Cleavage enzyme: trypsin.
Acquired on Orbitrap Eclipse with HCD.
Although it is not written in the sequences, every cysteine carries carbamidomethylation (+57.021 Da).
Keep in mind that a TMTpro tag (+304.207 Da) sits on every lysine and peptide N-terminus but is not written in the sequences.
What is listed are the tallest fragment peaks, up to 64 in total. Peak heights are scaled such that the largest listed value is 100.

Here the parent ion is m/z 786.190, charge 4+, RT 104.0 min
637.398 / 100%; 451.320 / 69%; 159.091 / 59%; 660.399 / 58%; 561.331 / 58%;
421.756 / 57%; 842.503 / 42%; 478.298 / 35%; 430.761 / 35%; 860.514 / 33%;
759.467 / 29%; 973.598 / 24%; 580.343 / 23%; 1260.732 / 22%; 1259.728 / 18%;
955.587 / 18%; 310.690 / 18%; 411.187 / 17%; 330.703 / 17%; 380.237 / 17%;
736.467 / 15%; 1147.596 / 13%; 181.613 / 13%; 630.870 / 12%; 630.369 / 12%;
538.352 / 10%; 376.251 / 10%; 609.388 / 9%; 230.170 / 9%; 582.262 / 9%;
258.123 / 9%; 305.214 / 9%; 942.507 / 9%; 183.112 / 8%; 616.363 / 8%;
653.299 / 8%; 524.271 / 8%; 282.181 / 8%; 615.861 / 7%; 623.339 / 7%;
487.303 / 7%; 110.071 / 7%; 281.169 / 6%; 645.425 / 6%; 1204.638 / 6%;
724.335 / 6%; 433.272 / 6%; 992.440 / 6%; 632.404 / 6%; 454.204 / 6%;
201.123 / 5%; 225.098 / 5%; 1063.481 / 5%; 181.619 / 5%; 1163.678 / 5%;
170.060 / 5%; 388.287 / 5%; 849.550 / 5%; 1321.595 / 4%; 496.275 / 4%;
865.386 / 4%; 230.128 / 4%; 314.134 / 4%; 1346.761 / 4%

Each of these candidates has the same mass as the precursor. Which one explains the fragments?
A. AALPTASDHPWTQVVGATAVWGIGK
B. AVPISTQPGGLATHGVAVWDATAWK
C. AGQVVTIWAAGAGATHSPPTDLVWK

Result: C, AGQVVTIWAAGAGATHSPPTDLVWK.

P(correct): 0.99
Marked peaks:
imm. H	110.071
imm. W	159.091
int VT-H2O	183.112
int VT	201.123
int HS	225.098
int WA-CO	230.128
int WA	258.123
intact tag	305.214
y2-NH3++	310.690
int PTD	314.134
b1	376.251
int PPTD	411.187
b2	433.272
y1	451.320
int PPTDL	524.271
b3	561.331
int PPTDLV	623.339
y8++	630.369
y8++ isotope	630.870
a4	632.404
y2	637.398
b4	660.399
y3	736.467
b5	759.467
b6-H2O	842.503
y4	849.550
b6	860.514
b7-H2O	955.587
b7	973.598
y8	1259.728
y8 isotope	1260.732
y9	1346.761